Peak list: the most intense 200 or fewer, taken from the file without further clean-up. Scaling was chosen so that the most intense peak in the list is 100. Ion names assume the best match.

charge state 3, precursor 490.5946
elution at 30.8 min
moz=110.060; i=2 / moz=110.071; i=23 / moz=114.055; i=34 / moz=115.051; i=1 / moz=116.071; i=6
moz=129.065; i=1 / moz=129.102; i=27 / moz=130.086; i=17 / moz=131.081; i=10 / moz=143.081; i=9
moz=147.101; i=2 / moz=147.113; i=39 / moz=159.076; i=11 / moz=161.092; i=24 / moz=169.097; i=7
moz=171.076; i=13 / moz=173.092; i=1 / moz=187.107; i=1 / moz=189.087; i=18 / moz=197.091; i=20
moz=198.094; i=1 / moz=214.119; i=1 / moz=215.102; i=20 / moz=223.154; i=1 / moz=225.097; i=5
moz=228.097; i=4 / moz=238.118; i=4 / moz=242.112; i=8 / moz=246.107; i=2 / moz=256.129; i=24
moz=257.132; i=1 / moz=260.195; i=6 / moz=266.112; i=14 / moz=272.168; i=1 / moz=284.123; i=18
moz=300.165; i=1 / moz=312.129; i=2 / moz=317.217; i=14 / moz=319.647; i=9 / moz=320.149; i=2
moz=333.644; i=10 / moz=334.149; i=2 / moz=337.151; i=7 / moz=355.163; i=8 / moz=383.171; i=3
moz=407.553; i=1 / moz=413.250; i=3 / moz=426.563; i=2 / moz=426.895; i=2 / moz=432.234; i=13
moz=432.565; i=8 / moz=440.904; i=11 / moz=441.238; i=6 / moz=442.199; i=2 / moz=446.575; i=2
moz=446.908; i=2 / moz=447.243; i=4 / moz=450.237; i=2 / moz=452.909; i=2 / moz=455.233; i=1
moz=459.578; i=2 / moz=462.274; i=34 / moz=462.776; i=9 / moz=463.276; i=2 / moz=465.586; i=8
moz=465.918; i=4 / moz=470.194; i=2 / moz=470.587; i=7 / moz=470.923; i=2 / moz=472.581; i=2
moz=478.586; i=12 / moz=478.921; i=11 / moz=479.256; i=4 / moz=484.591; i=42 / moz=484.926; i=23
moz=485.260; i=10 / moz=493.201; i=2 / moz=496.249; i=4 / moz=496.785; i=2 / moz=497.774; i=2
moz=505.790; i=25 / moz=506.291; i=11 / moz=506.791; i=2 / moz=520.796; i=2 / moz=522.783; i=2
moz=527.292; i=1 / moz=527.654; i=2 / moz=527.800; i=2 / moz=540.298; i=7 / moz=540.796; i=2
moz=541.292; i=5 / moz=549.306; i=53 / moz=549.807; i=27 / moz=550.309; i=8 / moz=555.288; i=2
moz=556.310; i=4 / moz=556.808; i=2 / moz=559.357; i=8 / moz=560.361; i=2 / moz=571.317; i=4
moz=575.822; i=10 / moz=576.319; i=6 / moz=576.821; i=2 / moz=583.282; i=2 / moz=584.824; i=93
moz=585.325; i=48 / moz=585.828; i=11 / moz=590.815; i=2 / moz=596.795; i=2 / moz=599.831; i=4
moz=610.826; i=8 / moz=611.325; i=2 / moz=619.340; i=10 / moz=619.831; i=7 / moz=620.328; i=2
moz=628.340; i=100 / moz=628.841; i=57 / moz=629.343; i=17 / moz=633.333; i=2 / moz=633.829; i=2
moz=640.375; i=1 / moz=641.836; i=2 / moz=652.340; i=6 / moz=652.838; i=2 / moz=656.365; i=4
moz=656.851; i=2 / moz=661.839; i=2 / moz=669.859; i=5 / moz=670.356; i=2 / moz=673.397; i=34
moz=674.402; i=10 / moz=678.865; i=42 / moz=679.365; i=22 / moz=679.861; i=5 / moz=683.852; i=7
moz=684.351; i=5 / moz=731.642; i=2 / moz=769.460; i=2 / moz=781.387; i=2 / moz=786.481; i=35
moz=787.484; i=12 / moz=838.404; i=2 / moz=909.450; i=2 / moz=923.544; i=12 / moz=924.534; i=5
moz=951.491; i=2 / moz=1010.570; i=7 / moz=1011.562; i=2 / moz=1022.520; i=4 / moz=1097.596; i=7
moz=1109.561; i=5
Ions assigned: 628.340 is y11^2 | 584.824 is y10^2 | 628.841 is y11^2 13C | 549.306 is y9^2 | 585.325 is y10^2 13C | 484.591 is precursor-H2O^3 | 678.865 is y12^2 | 147.113 is y1 | 786.481 is y6 | 462.274 is y7^2 | 673.397 is y5 | 114.055 is b1 | 129.102 is y1-H2O | 549.807 is y9^2 13C | 505.790 is y8^2 | 161.092 is int(TS-CO) | 110.071 is immonium H | 484.926 is precursor-H2O^3 13C | 679.365 is y12^2 13C | 215.102 is b2 | 197.091 is b2-H2O | 284.123 is b3-H2O | 189.087 is int(TS) | 130.086 is y1-NH3 | 629.343 is y11^2 13C2 | 317.217 is y3 | 171.076 is int(TS-H2O) | 787.484 is y6 13C | 923.544 is y7 | 159.076 is int(SA) | 585.828 is y10^2 13C2 | 506.291 is y8^2 13C | 333.644 is b7-H2O^2 | 674.402 is y5 13C | 575.822 is y10-H2O^2 | 131.081 is int(SA-CO) | 619.340 is y11-H2O^2 | 485.260 is precursor-H2O^3 13C2 | 462.776 is y7^2 13C | 559.357 is y4 | 355.163 is b4-H2O | 550.309 is y9^2 13C2 | 1097.596 is y9 | 1010.570 is y8 | 540.298 is y9-H2O^2 | 619.831 is y11-NH3^2 | 260.195 is y2 | 576.319 is y10-H2O^2 13C | 669.859 is y12-H2O^2 | 679.861 is y12^2 13C2 | 225.097 is int(SH) | 228.097 is int(SAS-H2O) | 656.365 is y5-NH3 | 413.250 is int(K[GG]GI) | 670.356 is y12-H2O^2 13C | 540.796 is y9-H2O^2 13C | 312.129 is int(SSH) | 496.785 is y8-H2O^2 | 463.276 is y7^2 13C2 | 620.328 is y11-NH3^2 13C | 246.107 is int(SAS) | 334.149 is b7-H2O^2 13C | 560.361 is y4 13C | 506.791 is y8^2 13C2 | 452.909 is y12^3 | 596.795 is b11-H2O^2 | 576.821 is y10-H2O^2 13C2 | 769.460 is y6-NH3 | 527.292 is int(LNK[GG]G) | 300.165 is int(K[GG]G) | 187.107 is a2 | 198.094 is b2-H2O 13C
Peptide candidates:
1. [Acetyl]-ATSASSHLNK[GG]GIK - 0.99
Modified residues: acetylation on the N-terminus and a diglycine remnant of ubiquitin on K10
Chemical formula: C61H104N20O22
Matched intensity: 78%
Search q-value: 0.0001
From protein: Glutamine synthetase (Glul, P15105)
Protein positions: 2-14
Measured neutral mass: 1468.762 Da

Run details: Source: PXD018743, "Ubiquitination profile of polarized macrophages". The sample was sourced from Mus musculus. The sample: material: macrophages; treatment: lipopolysaccharide; extract: K-ε-GG ubiquitin remnant peptide enrichment. The proteins underwent trypsin digestion. Peptides were fragmented with HCD and the spectra were recorded on Q Exactive.